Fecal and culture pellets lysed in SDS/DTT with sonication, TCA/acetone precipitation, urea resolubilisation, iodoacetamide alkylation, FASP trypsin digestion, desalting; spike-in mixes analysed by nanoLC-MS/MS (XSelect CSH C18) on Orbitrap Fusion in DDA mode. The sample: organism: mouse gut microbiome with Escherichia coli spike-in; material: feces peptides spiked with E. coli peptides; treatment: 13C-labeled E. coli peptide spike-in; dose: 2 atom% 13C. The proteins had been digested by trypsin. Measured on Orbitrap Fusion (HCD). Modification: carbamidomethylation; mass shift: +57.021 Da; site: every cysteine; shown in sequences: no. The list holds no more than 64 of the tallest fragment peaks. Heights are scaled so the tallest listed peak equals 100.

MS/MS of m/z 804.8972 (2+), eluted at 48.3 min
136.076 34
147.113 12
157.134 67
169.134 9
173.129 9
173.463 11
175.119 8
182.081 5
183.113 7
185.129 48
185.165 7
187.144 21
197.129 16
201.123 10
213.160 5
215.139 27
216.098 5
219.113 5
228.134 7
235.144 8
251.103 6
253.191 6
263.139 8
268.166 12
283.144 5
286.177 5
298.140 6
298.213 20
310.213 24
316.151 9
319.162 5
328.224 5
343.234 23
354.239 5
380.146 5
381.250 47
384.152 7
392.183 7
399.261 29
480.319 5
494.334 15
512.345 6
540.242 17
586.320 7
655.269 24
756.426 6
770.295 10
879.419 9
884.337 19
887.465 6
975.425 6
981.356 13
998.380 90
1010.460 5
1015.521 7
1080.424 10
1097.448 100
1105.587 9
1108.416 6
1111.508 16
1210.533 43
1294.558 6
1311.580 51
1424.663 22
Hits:
1. AILTLVNNDDRDSY (99%)
Modified residues: none; Calculated mass: 1607.7791 Da; Explained intensity: 74%; Cleavages seen: 10 of 13; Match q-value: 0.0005; Neutral mass: 1607.780 Da; Peptide ends: one end was not made by the enzyme; Order not fixed by the main ion series: A1-I2, R11-S13
Matched peaks: immonium Y at 136.08, a2+ at 157.13, y1+ at 182.08, b2+ at 185.13, internal LV-CO at 185.17, internal LT-CO at 187.14, internal LT-H2O at 197.13, internal LV at 213.16, internal LT at 215.14, y2-H2O+ at 251.10, b3+ at 298.21, internal ILT-H2O at 310.21, internal ILT at 328.22, b4-H2O+ at 381.25, b4+ at 399.26, b5-H2O+ at 494.33, b5+ at 512.35, y4+ at 540.24, y5+ at 655.27, y6+ at 770.30, y7+ at 884.34, y8-NH3+ at 981.36, y8+ at 998.38, y9-NH3+ at 1080.42, y9+ at 1097.45, y10+ at 1210.53, y11-NH3+ at 1294.56, y11+ at 1311.58, y12+ at 1424.66